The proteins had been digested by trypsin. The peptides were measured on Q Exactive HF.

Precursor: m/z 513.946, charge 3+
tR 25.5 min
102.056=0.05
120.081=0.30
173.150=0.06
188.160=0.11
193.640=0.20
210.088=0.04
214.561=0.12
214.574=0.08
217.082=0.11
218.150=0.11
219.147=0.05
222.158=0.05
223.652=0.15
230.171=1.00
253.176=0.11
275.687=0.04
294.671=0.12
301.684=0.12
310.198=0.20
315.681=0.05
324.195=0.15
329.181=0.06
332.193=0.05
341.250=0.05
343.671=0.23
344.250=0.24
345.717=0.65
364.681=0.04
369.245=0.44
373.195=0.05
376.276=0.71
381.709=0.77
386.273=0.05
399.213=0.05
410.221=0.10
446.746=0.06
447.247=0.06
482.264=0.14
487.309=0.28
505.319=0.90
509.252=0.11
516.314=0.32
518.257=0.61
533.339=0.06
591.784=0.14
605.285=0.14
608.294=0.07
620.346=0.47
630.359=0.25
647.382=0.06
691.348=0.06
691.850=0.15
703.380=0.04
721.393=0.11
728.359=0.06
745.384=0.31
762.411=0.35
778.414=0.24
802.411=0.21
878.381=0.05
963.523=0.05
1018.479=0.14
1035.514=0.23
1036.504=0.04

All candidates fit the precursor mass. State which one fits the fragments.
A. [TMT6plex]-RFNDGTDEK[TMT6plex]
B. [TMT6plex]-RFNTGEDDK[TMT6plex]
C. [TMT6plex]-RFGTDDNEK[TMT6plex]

Answer A: [TMT6plex]-RFNDGTDEK[TMT6plex].

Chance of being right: 0.99
Annotation:
- E immonium, 102.056
- F immonium, 120.081
- b1^2, 193.640
- int(TD), 217.082
- cleaved tag, 230.171
- b3-NH3^2, 315.681
- b3^2, 324.195
- b4-NH3^2, 373.195
- y1, 376.276
- b4^2, 381.709
- b1, 386.273
- b5^2, 410.221
- y2-H2O, 487.309
- y2, 505.319
- b7-H2O^2, 509.252
- b2-NH3, 516.314
- b7^2, 518.257
- b2, 533.339
- y3, 620.346
- b3-NH3, 630.359
- b3, 647.382
- y4-H2O, 703.380
- y4, 721.393
- b4-NH3, 745.384
- b4, 762.411
- y5, 778.414
- b5-NH3, 802.411
- b7-NH3, 1018.479
- b7, 1035.514